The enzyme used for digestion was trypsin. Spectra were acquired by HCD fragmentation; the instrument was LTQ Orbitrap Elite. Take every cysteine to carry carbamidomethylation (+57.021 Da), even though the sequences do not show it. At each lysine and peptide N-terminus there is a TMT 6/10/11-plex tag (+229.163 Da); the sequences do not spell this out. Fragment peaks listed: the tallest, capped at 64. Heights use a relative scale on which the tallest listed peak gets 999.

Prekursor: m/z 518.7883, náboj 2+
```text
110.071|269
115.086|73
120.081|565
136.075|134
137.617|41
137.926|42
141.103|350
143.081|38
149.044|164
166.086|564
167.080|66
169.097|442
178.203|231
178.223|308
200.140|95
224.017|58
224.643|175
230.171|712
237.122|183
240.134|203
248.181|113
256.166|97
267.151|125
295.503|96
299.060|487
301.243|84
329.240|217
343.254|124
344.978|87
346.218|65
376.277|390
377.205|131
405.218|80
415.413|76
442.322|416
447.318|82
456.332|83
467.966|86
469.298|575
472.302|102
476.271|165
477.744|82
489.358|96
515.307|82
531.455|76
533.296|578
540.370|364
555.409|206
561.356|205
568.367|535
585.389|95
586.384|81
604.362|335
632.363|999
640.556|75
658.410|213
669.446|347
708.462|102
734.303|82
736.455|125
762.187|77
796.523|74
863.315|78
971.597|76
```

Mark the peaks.
* 166.086 = y1 +F
* 237.122 = y2 +A
* 405.218 = y4 +PA
* 377.205 = b1 +M(+15.99)
* 476.271 = b2 +V
* 533.296 = b3 +G
* 632.363 = b4 +V
* 469.298 = b3-CH4SO
* 568.367 = b4-CH4SO
* 736.455 = b6-CH4SO
* 240.134 = internal PAA
* 256.166 = internal VGV
* 120.081 = imm(F)
* 230.171 = tag ion

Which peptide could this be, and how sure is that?
M(+15.99)VGVPAAF
Assignment confidence: 0.99